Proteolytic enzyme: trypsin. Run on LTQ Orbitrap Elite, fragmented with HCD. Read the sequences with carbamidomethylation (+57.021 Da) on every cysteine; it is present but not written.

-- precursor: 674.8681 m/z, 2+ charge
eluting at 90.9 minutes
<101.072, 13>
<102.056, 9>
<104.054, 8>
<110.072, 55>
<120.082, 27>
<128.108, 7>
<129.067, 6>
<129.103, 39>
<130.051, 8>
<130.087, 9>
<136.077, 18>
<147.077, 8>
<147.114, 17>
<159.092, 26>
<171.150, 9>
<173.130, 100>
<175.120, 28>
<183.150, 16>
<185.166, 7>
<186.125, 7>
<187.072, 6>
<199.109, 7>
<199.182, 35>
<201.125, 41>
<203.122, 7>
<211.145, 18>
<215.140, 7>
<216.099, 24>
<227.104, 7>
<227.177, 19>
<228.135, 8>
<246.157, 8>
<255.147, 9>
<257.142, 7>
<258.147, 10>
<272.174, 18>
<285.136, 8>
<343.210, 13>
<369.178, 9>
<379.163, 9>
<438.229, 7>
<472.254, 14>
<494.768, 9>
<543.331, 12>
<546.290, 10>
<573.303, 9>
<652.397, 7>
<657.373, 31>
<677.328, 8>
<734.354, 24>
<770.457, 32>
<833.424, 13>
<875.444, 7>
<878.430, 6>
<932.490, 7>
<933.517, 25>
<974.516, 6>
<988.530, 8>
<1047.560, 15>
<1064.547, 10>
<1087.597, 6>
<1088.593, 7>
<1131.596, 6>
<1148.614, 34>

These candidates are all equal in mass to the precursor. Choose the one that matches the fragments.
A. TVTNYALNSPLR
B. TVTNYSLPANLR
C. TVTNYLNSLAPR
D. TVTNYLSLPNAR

Answer: C
Matches among the b and y ions: 6 for A, 6 for B, 10 for C and 8 for D.

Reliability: high, 99%
Explained peaks:
136.077: imm. Y
173.130: a2
175.120: y1
201.125: b2
255.147: y2-NH3
272.174: y2
343.210: y3
379.163: TNY internal
543.331: y5
657.373: y6
770.457: y7
933.517: y8
1047.560: y9
1131.596: y10-NH3
1148.614: y10